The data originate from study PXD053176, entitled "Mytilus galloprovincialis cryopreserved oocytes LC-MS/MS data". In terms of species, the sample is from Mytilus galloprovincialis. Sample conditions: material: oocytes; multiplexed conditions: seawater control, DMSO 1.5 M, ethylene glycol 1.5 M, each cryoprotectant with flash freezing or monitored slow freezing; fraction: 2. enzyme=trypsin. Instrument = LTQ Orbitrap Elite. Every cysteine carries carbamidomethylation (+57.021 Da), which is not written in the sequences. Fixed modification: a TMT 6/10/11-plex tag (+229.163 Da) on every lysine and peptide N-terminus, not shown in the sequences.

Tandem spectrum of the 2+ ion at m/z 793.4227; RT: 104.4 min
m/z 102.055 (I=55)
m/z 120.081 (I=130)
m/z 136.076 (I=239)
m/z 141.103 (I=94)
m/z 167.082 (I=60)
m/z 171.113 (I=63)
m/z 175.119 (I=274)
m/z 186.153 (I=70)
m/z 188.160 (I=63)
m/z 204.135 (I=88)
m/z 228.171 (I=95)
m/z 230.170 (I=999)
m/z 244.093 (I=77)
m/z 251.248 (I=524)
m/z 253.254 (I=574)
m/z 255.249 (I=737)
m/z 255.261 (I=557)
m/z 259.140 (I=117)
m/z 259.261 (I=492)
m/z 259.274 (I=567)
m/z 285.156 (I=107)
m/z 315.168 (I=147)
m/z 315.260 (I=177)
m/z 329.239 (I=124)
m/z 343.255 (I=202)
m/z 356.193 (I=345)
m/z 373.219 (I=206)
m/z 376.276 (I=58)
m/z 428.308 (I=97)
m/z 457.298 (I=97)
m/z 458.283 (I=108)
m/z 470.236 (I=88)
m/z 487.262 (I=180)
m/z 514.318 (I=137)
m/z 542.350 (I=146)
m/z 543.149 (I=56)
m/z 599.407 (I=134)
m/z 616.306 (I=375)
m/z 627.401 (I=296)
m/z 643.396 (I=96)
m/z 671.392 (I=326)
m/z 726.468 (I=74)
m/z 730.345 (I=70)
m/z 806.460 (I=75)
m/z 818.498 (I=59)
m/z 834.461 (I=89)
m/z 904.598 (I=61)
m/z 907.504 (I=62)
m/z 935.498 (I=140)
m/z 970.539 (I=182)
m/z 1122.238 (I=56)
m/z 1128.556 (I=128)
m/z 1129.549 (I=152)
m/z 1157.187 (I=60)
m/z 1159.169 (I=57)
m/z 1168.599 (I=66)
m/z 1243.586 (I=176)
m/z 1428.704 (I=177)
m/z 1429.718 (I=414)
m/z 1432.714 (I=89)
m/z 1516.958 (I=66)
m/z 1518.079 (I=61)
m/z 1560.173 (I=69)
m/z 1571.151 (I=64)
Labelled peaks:
175.12 y(1)+ +R
373.22 y(3)+ +PT
487.26 y(4)+ +N
616.31 y(5)+ +E
1129.55 y(10)+
1243.59 y(11)+ +N
343.26 b(1)+ +L
457.30 b(2)+ +N
514.32 b(3)+ +G
627.40 b(4)+ +L
726.47 b(5)+ +V
970.54 b(7)+ +EN[Deamidated]
259.14 y(2)-NH3+
356.19 y(3)-NH3+
470.24 y(4)-NH3+
315.26 a(1)+
599.41 a(4)+
285.16 int. NGL
102.06 E immonium
230.17 cleaved tag
Candidates:
* LNGLVEN[Deamidated]ENPTR, probability 98%
Modifications: deamidation on N7; Elemental formula: C64[13C]4H113N18[15N]O24; Theoretical neutral mass: 1584.8310 Da; Mass error: -0.1 ppm; Intensity explained: 37%; Bond coverage: 9 of 11; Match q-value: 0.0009; From protein: Vitellogenin (MGAL_10B083961, A0A8B6F3S5); Protein positions: 80-91; Measured neutral mass: 1584.831 Da; Order not shown by the fragments: E6-N7, P10-T11